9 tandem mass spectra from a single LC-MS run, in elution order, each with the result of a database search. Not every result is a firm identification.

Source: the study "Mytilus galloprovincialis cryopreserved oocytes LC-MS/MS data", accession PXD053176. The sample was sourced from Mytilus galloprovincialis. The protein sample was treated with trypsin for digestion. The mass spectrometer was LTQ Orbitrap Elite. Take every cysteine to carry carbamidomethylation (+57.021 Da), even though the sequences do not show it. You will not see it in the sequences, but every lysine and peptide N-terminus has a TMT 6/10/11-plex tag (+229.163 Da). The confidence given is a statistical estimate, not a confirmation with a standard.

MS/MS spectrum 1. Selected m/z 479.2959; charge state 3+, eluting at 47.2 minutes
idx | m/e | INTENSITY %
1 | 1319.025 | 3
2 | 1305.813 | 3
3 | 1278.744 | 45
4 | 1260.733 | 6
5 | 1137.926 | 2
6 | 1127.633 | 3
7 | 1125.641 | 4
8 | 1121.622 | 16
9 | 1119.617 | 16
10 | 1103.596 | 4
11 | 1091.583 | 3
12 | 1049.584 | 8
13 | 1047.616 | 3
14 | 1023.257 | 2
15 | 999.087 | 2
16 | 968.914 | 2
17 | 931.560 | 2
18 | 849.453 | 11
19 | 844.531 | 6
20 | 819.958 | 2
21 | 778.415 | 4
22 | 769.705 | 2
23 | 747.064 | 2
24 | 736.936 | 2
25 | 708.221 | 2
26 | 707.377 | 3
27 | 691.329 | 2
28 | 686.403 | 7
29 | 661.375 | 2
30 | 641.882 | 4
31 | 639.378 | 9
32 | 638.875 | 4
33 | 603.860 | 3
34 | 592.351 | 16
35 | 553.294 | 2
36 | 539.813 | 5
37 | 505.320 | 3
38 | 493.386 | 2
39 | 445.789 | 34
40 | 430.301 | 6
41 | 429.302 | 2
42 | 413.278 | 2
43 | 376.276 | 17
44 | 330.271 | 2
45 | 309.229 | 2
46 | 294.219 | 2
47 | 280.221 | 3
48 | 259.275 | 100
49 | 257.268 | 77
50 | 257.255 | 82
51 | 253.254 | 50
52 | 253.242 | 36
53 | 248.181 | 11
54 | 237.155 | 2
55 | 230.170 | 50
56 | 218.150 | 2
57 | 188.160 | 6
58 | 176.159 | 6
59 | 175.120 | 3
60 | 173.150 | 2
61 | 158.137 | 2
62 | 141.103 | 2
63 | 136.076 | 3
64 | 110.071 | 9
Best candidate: KAADSEK (high)
Annotation: 230.17 is cleaved tag, 376.28 is y(1), 592.35 is y(3), 849.45 is y(6), 844.53 is b(4), 778.42 is y(5), 707.38 is y(4), 505.32 is y(2), 931.56 is b(5), 294.22 is b(1)++

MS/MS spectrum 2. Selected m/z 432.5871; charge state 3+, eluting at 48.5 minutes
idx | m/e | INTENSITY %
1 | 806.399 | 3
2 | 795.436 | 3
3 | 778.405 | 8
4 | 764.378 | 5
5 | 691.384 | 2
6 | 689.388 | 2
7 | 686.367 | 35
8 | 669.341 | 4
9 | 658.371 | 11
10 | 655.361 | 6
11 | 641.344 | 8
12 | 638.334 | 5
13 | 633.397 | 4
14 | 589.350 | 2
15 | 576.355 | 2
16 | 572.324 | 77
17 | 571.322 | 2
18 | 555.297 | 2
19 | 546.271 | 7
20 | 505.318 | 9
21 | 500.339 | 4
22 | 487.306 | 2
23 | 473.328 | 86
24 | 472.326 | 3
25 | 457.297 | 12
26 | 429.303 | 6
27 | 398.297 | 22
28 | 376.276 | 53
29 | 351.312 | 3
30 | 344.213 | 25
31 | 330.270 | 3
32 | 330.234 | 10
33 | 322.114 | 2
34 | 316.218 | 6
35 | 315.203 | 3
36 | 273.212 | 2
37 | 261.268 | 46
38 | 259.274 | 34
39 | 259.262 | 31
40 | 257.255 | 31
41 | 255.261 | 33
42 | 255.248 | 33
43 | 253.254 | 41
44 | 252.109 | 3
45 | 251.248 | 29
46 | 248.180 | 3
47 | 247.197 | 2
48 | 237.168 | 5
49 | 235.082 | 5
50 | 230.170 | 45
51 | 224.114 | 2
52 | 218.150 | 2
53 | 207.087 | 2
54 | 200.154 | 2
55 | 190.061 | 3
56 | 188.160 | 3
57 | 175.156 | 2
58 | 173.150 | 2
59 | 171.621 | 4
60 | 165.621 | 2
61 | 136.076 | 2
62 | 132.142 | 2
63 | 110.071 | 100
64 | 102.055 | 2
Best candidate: NLDNHPK (high)
Annotation: 110.07 is imm H, 473.33 is y(2), 572.32 is b(3), 376.28 is y(1), 230.17 is cleaved tag, 686.37 is b(4), 344.21 is b(1), 457.30 is b(2), 658.37 is a(4), 429.30 is a(2), 316.22 is a(1), 237.17 is y(2)++, 669.34 is b(4)-NH3, 806.40 is b(5)-NH3, 252.11 is NH internal, 224.11 is NH-CO internal, 555.30 is b(3)-NH3

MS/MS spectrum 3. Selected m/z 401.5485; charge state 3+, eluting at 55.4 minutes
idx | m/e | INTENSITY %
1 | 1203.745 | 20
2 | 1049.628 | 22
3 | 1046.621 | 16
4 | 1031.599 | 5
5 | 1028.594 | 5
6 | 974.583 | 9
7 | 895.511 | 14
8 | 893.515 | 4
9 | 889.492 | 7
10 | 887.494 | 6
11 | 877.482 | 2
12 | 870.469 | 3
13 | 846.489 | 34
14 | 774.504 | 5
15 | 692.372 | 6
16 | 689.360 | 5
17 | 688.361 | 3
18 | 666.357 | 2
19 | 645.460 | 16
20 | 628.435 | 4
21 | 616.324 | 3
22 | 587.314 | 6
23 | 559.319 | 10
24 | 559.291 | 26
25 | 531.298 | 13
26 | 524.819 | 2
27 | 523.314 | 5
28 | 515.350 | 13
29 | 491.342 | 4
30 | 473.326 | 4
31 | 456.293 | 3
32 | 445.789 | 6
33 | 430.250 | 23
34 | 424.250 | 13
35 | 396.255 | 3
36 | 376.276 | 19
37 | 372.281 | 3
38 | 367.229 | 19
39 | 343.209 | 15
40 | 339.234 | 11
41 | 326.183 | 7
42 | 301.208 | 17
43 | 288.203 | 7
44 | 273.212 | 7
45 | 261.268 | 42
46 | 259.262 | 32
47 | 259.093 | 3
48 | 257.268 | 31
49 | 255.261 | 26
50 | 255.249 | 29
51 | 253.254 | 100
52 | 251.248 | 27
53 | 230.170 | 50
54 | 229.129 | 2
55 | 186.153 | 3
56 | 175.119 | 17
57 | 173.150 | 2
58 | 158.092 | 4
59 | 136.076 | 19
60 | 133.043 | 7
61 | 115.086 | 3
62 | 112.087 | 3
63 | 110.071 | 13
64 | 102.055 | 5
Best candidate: HGYCLPAR (high)
Annotation: 230.17 is cleaved tag, 136.08 is imm Y, 367.23 is b(1), 175.12 is y(1), 343.21 is y(3), 110.07 is imm H, 424.25 is b(2), 339.23 is a(1), 559.32 is a(3), 326.18 is y(3)-NH3, 133.04 is imm C(cam), 587.31 is b(3), 158.09 is y(1)-NH3, 396.26 is a(2), 456.29 is y(4), 616.32 is y(5), 112.09 is imm R-NH3, 229.13 is y(2)-NH3

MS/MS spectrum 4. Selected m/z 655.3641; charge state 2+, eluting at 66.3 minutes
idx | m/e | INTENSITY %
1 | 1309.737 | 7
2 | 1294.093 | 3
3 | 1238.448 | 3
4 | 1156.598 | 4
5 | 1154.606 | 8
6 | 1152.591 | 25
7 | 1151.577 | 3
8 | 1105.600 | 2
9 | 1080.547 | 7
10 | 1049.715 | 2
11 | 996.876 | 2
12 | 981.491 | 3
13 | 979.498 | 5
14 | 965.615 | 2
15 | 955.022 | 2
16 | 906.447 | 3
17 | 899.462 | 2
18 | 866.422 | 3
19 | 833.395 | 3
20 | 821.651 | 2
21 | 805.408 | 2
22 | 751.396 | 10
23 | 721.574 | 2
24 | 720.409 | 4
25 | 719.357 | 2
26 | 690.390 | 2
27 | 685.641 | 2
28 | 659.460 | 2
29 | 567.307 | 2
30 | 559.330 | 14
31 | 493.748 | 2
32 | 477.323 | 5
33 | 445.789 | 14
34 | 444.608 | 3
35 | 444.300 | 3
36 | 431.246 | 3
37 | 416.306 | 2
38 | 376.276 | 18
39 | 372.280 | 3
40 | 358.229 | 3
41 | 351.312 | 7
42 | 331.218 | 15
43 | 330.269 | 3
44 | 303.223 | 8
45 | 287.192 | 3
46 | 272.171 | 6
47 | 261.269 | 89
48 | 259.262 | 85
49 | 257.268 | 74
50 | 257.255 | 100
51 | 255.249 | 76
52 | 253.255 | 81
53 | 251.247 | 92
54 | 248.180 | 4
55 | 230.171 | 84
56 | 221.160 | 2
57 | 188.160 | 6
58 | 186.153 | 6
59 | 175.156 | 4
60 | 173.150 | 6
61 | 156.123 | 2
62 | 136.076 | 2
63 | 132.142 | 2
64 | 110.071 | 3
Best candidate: TLDCNTK (high)
Annotation: 230.17 is cleaved tag, 376.28 is y(1), 331.22 is b(1), 559.33 is b(3), 751.40 is y(4), 303.22 is a(1), 477.32 is y(2), 979.50 is y(6), 444.30 is b(2), 833.40 is b(5), 866.42 is y(5), 805.41 is a(5), 416.31 is a(2), 719.36 is b(4)

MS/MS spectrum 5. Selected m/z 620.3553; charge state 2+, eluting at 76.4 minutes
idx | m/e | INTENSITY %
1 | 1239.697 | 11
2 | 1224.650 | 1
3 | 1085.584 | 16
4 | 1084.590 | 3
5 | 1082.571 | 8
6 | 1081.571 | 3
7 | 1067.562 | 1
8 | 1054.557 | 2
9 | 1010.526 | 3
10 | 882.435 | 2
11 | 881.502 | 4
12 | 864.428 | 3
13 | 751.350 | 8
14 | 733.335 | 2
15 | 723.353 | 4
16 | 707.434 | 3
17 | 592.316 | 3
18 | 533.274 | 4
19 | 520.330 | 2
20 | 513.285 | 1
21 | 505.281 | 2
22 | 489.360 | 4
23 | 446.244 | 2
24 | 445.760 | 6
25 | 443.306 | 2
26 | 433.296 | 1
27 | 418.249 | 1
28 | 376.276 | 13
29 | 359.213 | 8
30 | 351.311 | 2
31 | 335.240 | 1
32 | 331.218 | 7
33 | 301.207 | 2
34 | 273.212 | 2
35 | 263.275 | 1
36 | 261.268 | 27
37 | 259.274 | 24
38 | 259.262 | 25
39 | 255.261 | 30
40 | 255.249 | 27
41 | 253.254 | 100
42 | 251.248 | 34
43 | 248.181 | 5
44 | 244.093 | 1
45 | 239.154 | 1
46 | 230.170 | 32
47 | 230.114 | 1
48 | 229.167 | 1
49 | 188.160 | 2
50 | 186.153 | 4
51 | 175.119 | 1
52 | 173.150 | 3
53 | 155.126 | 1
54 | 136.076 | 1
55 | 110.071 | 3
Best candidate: ESSSMLK (low)
Annotation: 230.17 is cleaved tag, 376.28 is y(1), 1239.70 is prec, 751.35 is b(5), 359.21 is b(1), 331.22 is a(1), 723.35 is a(5), 533.27 is b(3), 881.50 is y(6), 489.36 is y(2), 707.43 is y(4), 864.43 is b(6), 446.24 is b(2), 733.34 is b(5)-H2O, 505.28 is a(3), 418.25 is a(2)

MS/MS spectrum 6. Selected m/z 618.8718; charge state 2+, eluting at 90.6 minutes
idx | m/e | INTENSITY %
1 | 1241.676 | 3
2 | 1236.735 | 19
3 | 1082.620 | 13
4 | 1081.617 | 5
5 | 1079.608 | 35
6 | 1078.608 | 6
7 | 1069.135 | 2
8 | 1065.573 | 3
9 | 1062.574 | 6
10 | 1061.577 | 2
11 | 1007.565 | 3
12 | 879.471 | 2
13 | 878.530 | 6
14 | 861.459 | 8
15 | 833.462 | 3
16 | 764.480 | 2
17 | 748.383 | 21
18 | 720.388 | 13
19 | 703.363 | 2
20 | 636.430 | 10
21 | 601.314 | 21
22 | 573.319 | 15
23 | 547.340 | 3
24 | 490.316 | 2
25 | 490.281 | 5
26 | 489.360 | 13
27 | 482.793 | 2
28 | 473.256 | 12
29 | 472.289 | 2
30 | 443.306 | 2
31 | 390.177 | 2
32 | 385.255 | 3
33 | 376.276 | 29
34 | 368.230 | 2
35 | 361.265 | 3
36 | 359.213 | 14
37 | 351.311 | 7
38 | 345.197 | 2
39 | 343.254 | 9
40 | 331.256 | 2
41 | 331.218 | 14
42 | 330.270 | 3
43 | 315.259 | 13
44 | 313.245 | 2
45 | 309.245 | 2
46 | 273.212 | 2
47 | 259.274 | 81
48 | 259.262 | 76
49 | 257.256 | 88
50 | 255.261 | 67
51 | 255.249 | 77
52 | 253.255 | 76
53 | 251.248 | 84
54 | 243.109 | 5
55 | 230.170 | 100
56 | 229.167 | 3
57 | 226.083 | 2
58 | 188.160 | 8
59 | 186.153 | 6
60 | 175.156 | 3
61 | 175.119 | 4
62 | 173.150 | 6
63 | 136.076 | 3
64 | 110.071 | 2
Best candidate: no reliable match

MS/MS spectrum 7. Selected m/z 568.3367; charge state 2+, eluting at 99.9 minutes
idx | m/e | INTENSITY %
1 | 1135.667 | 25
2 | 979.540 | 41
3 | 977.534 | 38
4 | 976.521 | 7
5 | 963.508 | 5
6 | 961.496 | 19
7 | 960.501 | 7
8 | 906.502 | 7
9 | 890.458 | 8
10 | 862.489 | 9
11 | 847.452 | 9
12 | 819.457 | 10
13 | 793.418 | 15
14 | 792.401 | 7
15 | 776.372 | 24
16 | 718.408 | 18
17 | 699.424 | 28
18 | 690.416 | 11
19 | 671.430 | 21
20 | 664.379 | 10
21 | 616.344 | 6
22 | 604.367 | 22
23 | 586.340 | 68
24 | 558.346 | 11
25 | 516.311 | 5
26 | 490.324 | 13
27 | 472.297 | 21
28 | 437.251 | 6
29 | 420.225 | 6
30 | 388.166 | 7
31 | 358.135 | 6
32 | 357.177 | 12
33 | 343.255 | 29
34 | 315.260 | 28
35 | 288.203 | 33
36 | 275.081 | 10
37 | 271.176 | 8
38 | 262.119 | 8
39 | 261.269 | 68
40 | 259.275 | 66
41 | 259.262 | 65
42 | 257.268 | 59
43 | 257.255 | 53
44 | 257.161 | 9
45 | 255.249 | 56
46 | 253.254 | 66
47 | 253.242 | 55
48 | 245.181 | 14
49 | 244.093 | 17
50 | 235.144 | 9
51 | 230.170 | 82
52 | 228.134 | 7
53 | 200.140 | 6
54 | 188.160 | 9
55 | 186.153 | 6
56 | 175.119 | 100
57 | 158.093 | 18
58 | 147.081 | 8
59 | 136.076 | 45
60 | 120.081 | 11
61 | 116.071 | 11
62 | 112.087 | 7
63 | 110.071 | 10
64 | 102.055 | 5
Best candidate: IENIYVR (high)
Annotation: 175.12 is y(1), 230.17 is cleaved tag, 586.34 is b(3), 136.08 is imm Y, 343.26 is b(1), 699.42 is b(4), 315.26 is a(1), 1135.67 is prec, 671.43 is a(4), 472.30 is b(2), 158.09 is y(1)-NH3, 793.42 is y(6), 357.18 is ENI internal, 558.35 is a(3), 664.38 is y(5), 862.49 is b(5), 257.16 is y(2)-NH3, 112.09 is imm R-NH3, 437.25 is y(3), 420.23 is y(3)-NH3, 102.06 is imm E
Apparently also in the isolation window: LFNNEIR, 2+, precursor 567.83. Ions: 288.20 is y(2), 490.32 is b(2), 604.37 is b(3), 718.41 is b(4), 792.40 is y(6), 847.45 is b(5)

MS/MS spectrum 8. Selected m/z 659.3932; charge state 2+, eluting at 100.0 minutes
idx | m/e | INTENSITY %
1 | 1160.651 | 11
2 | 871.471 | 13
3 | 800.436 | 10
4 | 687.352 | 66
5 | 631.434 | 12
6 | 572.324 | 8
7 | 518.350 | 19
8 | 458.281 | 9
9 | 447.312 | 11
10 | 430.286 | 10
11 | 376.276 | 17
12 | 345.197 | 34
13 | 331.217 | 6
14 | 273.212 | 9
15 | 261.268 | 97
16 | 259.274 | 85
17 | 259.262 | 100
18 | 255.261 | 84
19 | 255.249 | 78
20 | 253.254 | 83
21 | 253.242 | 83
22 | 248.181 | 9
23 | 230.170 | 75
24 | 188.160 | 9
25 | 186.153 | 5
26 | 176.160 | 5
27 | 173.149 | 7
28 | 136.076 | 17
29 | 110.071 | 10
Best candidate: DLNDIAAK (high)
Annotation: 230.17 is cleaved tag, 687.35 is b(4), 345.20 is b(1), 518.35 is y(3), 376.28 is y(1), 871.47 is b(6), 631.43 is y(4), 447.31 is y(2), 430.29 is a(2), 800.44 is b(5), 458.28 is b(2), 572.32 is b(3)

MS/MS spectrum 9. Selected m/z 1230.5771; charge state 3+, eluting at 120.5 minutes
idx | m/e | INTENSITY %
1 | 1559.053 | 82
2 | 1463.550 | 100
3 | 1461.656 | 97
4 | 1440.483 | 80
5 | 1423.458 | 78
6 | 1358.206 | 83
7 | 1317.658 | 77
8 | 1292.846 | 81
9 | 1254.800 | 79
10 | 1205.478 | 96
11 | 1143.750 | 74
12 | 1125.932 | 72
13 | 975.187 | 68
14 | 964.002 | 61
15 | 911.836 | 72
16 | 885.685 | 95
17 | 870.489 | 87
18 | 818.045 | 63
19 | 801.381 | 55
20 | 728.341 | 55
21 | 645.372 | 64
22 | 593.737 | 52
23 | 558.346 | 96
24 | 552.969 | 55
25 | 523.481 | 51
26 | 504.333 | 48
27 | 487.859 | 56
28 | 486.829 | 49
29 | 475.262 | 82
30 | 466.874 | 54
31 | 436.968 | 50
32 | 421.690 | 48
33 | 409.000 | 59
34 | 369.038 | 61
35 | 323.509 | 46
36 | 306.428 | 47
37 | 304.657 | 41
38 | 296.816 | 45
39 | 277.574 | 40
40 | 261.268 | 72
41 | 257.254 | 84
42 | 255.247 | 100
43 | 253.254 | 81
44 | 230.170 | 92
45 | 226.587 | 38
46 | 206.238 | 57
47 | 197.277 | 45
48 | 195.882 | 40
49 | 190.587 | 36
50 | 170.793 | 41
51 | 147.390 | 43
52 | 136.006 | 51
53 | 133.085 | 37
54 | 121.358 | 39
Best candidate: no peptide assigned